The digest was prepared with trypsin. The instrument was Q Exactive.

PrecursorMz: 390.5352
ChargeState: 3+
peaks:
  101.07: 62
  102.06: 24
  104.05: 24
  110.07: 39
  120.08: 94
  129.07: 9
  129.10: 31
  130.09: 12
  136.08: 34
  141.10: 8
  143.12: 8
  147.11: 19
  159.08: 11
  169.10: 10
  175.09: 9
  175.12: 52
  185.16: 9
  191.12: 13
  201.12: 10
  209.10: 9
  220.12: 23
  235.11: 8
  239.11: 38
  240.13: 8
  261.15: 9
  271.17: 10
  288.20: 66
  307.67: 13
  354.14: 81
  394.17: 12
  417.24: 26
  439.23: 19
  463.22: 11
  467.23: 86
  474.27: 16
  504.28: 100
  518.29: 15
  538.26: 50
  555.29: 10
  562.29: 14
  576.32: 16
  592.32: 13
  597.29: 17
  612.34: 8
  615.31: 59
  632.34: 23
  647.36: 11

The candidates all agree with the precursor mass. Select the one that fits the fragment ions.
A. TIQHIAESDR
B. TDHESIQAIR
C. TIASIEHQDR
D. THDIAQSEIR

D, i.e. THDIAQSEIR.

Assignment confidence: firm
Ion assignments: 175.12: y1; 288.20: y2; 417.24: y3; 504.28: y4; 632.34: y5; 239.11: b2; 354.14: b3; 467.23: b4; 538.26: b5; 271.17: y2-NH3; 615.31: y5-NH3; 307.67: y5-H2O²⁺; 439.23: a4; 101.07: Q immonium; 102.06: E immonium; 110.07: H immonium